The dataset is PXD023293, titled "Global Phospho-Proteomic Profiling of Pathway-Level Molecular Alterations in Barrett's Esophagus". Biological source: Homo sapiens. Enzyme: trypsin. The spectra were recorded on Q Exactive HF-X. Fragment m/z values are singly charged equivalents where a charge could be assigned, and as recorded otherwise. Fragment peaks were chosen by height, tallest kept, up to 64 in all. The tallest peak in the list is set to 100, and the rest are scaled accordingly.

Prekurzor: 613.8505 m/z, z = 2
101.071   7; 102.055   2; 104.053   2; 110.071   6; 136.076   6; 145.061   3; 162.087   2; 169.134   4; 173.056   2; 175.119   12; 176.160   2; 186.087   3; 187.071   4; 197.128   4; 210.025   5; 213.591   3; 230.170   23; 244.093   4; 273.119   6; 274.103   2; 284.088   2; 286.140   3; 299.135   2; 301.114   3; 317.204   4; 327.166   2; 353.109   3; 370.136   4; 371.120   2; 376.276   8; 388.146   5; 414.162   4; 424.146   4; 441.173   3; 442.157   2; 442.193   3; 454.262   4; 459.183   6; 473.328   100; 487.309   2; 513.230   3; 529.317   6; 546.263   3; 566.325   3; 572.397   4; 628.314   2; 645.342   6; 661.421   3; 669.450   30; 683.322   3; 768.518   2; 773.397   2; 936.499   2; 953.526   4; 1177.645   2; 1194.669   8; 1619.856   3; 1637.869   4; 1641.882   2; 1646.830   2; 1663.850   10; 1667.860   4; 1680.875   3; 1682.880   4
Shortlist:
1. SGQDAVPVPK(+229.16): confident, 99%
Chemical formula: C51[13C]4H92N13[15N]O17
Precursor error: -0.4 ppm
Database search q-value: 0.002
Taxon: Homo sapiens
Fragment assignments: 376.276: y1 | 473.328: y2 | 572.397: y3 | 669.450: y4 | 768.518: y5 | 145.061: b2 | 273.119: b3 | 388.146: b4 | 459.183: b5 | 370.136: b4-H2O | 371.120: b4-NH3 | 441.173: b5-H2O | 442.157: b5-NH3 | 169.134: int VP-CO | 186.087: int GQ | 187.071: int DA | 197.128: int VP | 244.093: int QD | 286.140: int DAV | 301.114: int GQD | 101.071: imm. Q | 230.170: cleaved tag